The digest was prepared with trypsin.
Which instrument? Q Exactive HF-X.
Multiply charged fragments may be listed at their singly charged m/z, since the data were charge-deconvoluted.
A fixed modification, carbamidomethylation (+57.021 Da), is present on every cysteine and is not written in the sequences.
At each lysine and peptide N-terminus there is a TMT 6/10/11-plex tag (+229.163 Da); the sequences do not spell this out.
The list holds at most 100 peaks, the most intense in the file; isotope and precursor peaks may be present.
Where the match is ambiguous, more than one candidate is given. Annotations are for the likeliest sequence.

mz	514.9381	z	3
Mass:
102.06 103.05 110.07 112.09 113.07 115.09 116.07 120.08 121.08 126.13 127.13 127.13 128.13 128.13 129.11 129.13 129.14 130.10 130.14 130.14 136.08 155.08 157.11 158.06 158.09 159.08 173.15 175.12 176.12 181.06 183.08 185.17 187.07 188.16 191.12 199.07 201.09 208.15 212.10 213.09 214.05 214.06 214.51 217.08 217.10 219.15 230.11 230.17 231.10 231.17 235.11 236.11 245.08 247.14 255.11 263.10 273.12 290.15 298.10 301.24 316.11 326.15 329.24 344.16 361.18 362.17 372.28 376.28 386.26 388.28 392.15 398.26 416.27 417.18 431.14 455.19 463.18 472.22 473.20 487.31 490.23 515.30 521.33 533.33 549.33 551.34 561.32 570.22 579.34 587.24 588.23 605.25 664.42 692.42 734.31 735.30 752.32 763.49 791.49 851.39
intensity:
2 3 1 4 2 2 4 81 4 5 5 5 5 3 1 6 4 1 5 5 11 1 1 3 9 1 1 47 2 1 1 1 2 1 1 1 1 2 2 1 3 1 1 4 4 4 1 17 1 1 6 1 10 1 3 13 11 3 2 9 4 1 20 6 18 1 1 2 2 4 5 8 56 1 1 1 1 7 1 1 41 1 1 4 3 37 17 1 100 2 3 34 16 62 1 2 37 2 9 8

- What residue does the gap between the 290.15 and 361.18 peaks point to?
  Delta = 71.03; match: alanine (A) (residue mass 71.04).

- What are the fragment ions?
  102.06 = E immonium | 112.09 = R-NH3 immonium | 120.08 = F immonium | 121.08 = F immonium M+1 | 126.13 = reporter | 127.13 = reporter | 127.13 = reporter | 128.13 = reporter | 128.13 = reporter | 129.11 = R immonium | 129.13 = reporter | 129.14 = reporter | 130.14 = reporter | 130.14 = reporter | 136.08 = Y immonium | 157.11 = y1-H2O | 158.09 = y1-NH3 | 159.08 = int(AD-CO) | 175.12 = y1 | 176.12 = y1 M+1 | 183.08 = int(EA-H2O) | 187.07 = int(AD) | 201.09 = int(EA) | 217.08 = int(DE-CO) | 219.15 = int(VF-CO) | 230.17 = cleaved tag | 231.17 = cleaved tag M+1 | 235.11 = int(FD-CO) | 236.11 = int(FD-CO) M+1 | 245.08 = int(DE) | 247.14 = int(VF) | 263.10 = int(FD) | 273.12 = y2-NH3 | 290.15 = y2 | 298.10 = int(DEA-H2O) | 301.24 = a1 | 316.11 = int(DEA) | 329.24 = b1 | 344.16 = y3-NH3 | 361.18 = y3 | 362.17 = int(VFD) | 388.28 = a2 | 392.15 = int(FDE) | 398.26 = b2-H2O | 416.27 = b2 | 431.14 = int(DEAD) | 463.18 = int(FDEA) | 472.22 = y4-H2O | 473.20 = y4-NH3 | 490.23 = y4 | 551.34 = a3 | 561.32 = b3-H2O | 579.34 = b3 | 587.24 = y5-H2O | 588.23 = y5-NH3 | 605.25 = y5 | 664.42 = a4 | 692.42 = b4 | 734.31 = y6-H2O | 735.30 = y6-NH3 | 752.32 = y6 | 763.49 = a5 | 791.49 = b5 | 851.39 = y7

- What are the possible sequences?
  VSYLVFDEADR
Match confidence: almost certain

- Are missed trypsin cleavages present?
  No missed cleavages.

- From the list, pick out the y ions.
  y1, y2, y3, y4, y5, y6 and y7.

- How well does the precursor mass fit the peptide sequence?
  By calculation the m/z is 514.9382, which means an error of -0.3 ppm.